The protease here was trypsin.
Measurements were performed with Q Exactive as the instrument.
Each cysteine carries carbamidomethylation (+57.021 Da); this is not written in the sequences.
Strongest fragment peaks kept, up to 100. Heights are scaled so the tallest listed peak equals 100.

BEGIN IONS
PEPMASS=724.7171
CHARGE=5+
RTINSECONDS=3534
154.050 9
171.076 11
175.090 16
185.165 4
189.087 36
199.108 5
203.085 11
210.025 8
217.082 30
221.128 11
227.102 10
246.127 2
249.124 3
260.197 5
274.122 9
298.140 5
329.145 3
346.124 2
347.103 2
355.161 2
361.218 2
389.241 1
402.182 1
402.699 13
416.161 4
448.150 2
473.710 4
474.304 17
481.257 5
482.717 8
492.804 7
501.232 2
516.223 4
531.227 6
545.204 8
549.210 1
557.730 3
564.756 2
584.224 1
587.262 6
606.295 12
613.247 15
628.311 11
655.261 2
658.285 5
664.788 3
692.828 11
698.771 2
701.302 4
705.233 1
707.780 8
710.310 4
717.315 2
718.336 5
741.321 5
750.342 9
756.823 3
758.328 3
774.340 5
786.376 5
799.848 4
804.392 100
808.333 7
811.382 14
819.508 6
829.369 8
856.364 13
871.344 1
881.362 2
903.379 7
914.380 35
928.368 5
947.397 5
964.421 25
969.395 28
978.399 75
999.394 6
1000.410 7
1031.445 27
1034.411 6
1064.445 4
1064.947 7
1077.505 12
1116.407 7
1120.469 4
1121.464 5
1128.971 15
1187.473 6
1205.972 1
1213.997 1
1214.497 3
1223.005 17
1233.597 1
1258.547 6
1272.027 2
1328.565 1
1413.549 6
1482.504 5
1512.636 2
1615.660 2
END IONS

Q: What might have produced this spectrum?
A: AMAQEKDEQPEAGGCTHASEQMGVLCPTGCELK
Confidence: almost certain

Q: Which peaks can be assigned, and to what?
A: y7 804.392, b9 1031.445, y8 964.421, a2 175.090, y14 2+ 811.382, y7 2+ 402.699, y5 606.295, y9 1077.505, b2 203.085, b3 274.122, int PTGCE 545.204, y8 2+ 482.717, b20 2+ M+1 1064.947, b8 903.379, b5 531.227, y7-H2O 786.376, int PTGCEL 658.285, y8-NH3 947.397, b7 774.340, y2 260.197, int PEA 298.140, y8-H2O 2+ 473.710, b20 2+ 1064.445, int CPTG 416.161, b9 2+ 516.223, int AQE 329.145, b12 2+ 664.788, b23-NH3 2+ M+1 1214.497, int QEKD 501.232, int GCE 347.103, b10 2+ 564.756, b24 2+ 1272.027, int EQP 355.161, a3 246.127, int TGCE 448.150, b4 402.182, y11 1233.597, b12 1328.565, b23-NH3 2+ 1213.997, y3 389.241